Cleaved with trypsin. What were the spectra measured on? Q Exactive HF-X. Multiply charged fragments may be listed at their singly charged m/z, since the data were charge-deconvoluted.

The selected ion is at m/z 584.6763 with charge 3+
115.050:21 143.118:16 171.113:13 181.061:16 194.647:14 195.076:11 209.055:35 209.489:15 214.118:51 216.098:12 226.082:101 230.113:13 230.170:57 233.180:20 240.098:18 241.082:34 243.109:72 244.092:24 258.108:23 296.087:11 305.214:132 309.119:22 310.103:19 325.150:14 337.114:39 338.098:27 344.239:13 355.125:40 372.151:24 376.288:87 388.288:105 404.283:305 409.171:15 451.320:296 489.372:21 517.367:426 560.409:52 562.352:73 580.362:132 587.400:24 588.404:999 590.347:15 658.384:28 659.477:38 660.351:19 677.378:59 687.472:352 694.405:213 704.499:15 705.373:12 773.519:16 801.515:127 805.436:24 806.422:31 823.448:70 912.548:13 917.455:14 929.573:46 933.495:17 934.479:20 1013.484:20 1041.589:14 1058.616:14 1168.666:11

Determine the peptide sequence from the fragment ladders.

The neutral mass calculated from the precursor m/z 584.6763 and charge 3+ is 1751.007 Da.

Starting from water plus a proton (19.018), the y series reads from the C-terminus:
y1 451.320: +432.302 = K(+304.21)
y2 580.362: +129.042 = E
y3 694.405: +114.043 = N
y4 823.448: +129.043 = E
Going from the last y ion to the whole peptide (MH+): 928.57 = an unread stretch

b series, read from the N-terminus, starting from a proton (1.007):
b1 404.283: +403.276 = V with the terminal +304.21
b2 517.367: +113.084 = L/I
b3 588.404: +71.037 = A
b4 687.472: +99.068 = V
b5 801.515: +114.043 = N
b6 929.573: +128.058 = Q
b7 1058.616: +129.043 = E
From the last b ion to the whole peptide (MH+, less water): 675.39 = an unread stretch

Matched to (tmtpro)-VLAVNQENEK(tmtpro), 1751.007 Da calc. Telling L from I takes more than these masses.

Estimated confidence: near certain
Annotation:
| m/z | ion |
|---|---|
| 451.32 | y1 |
| 580.36 | y2 |
| 694.41 | y3 |
| 823.45 | y4 |
| 404.28 | b1 |
| 517.37 | b2 |
| 588.40 | b3 |
| 687.47 | b4 |
| 801.52 | b5 |
| 929.57 | b6 |
| 1058.62 | b7 |
| 562.35 | y2-H2O |
| 677.38 | y3-NH3 |
| 805.44 | y4-H2O |
| 806.42 | y4-NH3 |
| 933.50 | y5-H2O |
| 934.48 | y5-NH3 |
| 912.55 | b6-NH3 |
| 1041.59 | b7-NH3 |
| 376.29 | a1 |
| 489.37 | a2 |
| 560.41 | a3 |
| 659.48 | a4 |
| 773.52 | a5 |
| 143.12 | int(AV-CO) |
| 171.11 | int(AV) |
| 214.12 | int(VN) |
| 216.10 | int(EN-CO) |
| 226.08 | int(EN-H2O) |
| 230.11 | int(QE-CO) |
| 240.10 | int(QE-H2O) |
| 243.11 | int(NQ) |
| 244.09 | int(EN) |
| 258.11 | int(QE) |
| 372.15 | int(NQE) |
| 305.21 | tag ion |